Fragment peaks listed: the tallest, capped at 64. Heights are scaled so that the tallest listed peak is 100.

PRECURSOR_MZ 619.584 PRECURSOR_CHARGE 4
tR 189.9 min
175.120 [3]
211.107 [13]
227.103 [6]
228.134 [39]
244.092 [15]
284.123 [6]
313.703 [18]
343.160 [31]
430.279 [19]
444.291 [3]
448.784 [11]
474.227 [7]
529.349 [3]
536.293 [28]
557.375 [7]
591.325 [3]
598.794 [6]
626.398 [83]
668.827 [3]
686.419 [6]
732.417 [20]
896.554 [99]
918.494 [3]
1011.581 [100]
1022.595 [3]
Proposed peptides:
#1 RHEIPVWYDASVGPELPVLAAR (prob. 0.90)
Modifications: none | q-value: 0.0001 | From protein: Allophanate hydrolase subunit (ybgJ, Q88E90) | Location: 87-108 | Taxon: Pseudomonas putida
What each peak is: y1+ at 175.120; internal GPE at 284.123; y6++ at 313.703; y4+ at 430.279; y5+ at 529.349; b4+ at 536.293; b9++ at 598.794; y6+ at 626.398; b11-H2O++ at 668.827; b6+ at 732.417; b7+ at 918.494; y10+ at 1022.595

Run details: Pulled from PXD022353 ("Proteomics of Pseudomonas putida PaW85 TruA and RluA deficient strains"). Taxon: Pseudomonas putida KT2440. Recorded for this sample: strain: PaW85 (KT2440 isogenic); material: whole cells; genotype: wild type; medium: M9 glucose + casamino acids; time: mid-log phase. The enzyme used for digestion was trypsin. Spectrometer: LTQ Orbitrap XL.